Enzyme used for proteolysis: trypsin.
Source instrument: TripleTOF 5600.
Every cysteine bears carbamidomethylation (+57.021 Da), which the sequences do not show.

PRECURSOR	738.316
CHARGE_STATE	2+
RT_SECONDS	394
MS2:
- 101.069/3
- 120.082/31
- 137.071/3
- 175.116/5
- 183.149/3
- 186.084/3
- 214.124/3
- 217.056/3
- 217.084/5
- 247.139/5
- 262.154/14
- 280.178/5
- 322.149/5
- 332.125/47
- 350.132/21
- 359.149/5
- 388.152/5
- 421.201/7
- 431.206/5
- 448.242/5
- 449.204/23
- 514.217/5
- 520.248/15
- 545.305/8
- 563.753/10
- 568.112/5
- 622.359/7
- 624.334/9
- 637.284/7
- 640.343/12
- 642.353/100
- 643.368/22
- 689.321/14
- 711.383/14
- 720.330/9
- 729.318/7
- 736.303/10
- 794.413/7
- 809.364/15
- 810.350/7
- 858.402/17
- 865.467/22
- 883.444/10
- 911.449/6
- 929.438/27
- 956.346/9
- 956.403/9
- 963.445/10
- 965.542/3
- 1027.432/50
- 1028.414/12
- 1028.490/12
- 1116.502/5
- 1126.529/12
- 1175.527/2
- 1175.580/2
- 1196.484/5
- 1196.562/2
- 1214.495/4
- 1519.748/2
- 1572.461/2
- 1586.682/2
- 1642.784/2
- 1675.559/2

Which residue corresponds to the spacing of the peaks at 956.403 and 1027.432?
The two peaks differ by 71.029; this matches alanine (A), residue mass 71.037.

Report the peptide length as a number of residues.
The peptide has 13 residues.

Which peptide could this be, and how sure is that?
DSFVAM[+15.9949]S[+79.9663]PPSVSR - almost certain, 99%

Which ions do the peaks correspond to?
y6 at 642.353, y9 at 1027.432, b3-H2O at 332.125, immonium F at 120.082, y9-H3PO4 at 929.438, b4 at 449.204, b3 at 350.132, y8-H3PO4 at 858.402, y7 at 809.364, b5 at 520.248, y7-H3PO4 at 711.383, y2 at 262.154, prec-H3PO4++ at 689.321, y10++ at 563.753, b7-H3PO4 at 736.303, y8 at 956.403, y6-H2O at 624.334, y5 at 545.305, prec-H2O++ at 729.318, y11++ at 637.284, y1 at 175.116, y9++ at 514.217, b11-H3PO4 at 1116.502, b11-H2O at 1196.484, b11 at 1214.495, y11-H3PO4 at 1175.580

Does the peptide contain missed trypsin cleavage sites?
Count: 0.

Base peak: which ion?
Assignment for m/z 642.353: y6, i.e. the last 6 residues (PPSVSR), charge 1+.